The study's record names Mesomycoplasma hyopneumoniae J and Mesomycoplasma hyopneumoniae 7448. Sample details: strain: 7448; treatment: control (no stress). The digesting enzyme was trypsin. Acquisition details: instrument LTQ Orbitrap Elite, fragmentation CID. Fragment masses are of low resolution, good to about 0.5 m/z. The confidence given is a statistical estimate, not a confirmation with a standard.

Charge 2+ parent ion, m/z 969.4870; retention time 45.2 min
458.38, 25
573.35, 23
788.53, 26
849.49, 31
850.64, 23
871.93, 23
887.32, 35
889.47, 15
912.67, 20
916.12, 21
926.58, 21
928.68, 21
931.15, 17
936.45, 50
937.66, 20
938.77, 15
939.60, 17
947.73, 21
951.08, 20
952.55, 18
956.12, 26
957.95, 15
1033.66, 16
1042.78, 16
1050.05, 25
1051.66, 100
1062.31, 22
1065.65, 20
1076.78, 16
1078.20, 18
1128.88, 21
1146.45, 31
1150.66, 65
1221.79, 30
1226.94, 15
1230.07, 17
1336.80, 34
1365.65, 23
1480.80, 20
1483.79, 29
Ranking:
  VLELM[+15.9949]DAVDSYIDSPVR	confident
Mods: oxidation on M5; Chemical formula: C84H136N20O30S; Mass error: +7.4 ppm; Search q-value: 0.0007; Stretches of unproven order: V1-L4, Y11-I12, S14-R17
Annotated peaks:
458.38 y4
573.35 y5
788.53 b7
849.49 y7
887.32 b8
936.45 y8
1033.66 y9-H2O
1051.66 y9
1150.66 y10
1221.79 y11
1336.80 y12
1365.65 b12
1480.80 b13
1483.79 y13